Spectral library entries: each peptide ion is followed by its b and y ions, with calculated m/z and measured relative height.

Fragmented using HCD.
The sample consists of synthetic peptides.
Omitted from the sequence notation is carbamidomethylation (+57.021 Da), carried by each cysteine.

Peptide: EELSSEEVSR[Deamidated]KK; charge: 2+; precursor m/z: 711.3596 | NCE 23
147.113;18.0 y1
259.092;63.0 b2
275.208;47.0 y2
372.177;26.0 b3
432.293;6.0 y3
438.743;2.0 y7²⁺
459.209;14.0 b4
482.259;5.0 y8²⁺
519.325;31.0 y4
525.775;24.0 y9²⁺
546.241;2.0 b5
582.317;100.0 y10²⁺
618.393;18.0 y5
646.838;20.0 y11²⁺
675.283;7.0 b6
747.436;25.0 y6
804.326;9.0 b7
876.479;15.0 y7
903.394;11.0 b8
963.511;35.0 y8
990.426;2.0 b9
1050.543;50.0 y9
1147.511;2.0 b10
1163.627;18.0 y10
1275.606;4.0 b11

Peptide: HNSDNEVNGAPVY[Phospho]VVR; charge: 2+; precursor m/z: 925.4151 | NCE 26
175.119;19.0 y1
252.109;41.0 b2
274.187;6.0 y2
373.256;6.0 y3
454.168;26.0 b4
568.211;9.0 b5
616.285;9.0 y4
697.254;19.0 b6
796.322;29.0 b7
812.407;100.0 y6
883.444;11.0 y7
910.365;22.0 b8
940.465;32.0 y8
1038.424;52.0 b10
1054.508;51.0 y9
1153.577;20.0 y10
1396.662;24.0 y12
1598.721;26.0 y14

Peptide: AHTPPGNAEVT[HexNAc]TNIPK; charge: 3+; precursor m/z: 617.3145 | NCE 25
209.103;44.0 b2
244.166;54.0 y2
310.151;100.0 b3
338.164;4.0 b7²⁺
357.250;3.0 y3
373.683;9.0 b8²⁺
438.204;3.0 b9²⁺
561.278;3.0 b6
572.340;12.0 y5
675.321;18.0 b7
746.358;24.0 b8
875.401;50.0 b9
974.469;16.0 b10

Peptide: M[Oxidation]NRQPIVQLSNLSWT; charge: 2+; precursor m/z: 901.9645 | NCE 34
120.066;2.0 y1
262.086;3.0 b2
306.145;41.0 y2
393.177;3.0 y3
418.187;29.0 b3
428.229;34.0 b7²⁺
492.258;72.0 b8²⁺
506.261;2.0 y4
546.245;51.0 b4
548.800;32.0 b9²⁺
592.316;16.0 b10²⁺
643.298;4.0 b5
649.338;5.0 b11²⁺
705.880;26.0 b12²⁺
749.396;2.0 b13²⁺
756.382;73.0 b6
828.447;8.0 y14²⁺
855.451;100.0 b7
983.509;63.0 b8
1096.593;30.0 b9
1183.625;14.0 b10
1297.668;18.0 b11
1410.752;12.0 b12
1497.784;16.0 b13

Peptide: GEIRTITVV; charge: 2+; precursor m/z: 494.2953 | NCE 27
118.086;47.0 y1
187.071;5.0 b2
217.155;29.0 y2
318.202;3.0 y3
386.222;12.0 b7²⁺
435.756;5.0 b8²⁺
456.257;4.0 b4
557.304;5.0 b5
670.388;27.0 b6
688.435;4.0 y6
771.436;100.0 b7
801.519;6.0 y7
870.504;92.0 b8

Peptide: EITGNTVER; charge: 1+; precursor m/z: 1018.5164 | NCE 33
175.119;100.0 y1
243.134;5.0 b2
304.162;7.0 y2
403.230;12.0 y3
504.278;11.0 y4
515.246;5.0 b5
616.294;17.0 b6
618.321;5.0 y5
675.342;12.0 y6
715.362;9.0 b7
776.390;7.0 y7
889.474;46.0 y8

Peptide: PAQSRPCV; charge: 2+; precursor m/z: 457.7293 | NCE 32
118.086;2.0 y1
169.097;22.0 b2
278.117;4.0 y2
297.156;7.0 b3
375.170;11.0 y3
384.188;2.0 b4
399.190;2.0 b7²⁺
531.271;2.0 y4
540.289;6.0 b5
618.303;34.0 y5
746.361;75.0 y6
817.398;100.0 y7

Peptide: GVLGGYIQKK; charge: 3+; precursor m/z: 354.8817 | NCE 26
147.113;18.0 y1
157.097;27.0 b2
275.208;16.0 y2
340.211;13.0 y5²⁺
368.721;27.0 y6²⁺
397.232;95.0 y7²⁺
403.266;19.0 y3
453.774;76.0 y8²⁺
516.350;33.0 y4
679.414;13.0 y5
736.435;31.0 y6
793.457;100.0 y7

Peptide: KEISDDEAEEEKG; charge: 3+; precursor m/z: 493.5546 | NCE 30
204.134;46.0 y2
258.145;12.0 b2
296.135;4.0 y5²⁺
331.653;10.0 y6²⁺
333.177;34.0 y3
371.229;39.0 b3
409.182;6.0 b7²⁺
458.261;12.0 b4
462.219;53.0 y4
591.262;89.0 y5
662.299;70.0 y6
688.315;100.0 b6
791.342;8.0 y7
817.357;87.0 b7
888.395;20.0 b8
1017.437;4.0 b9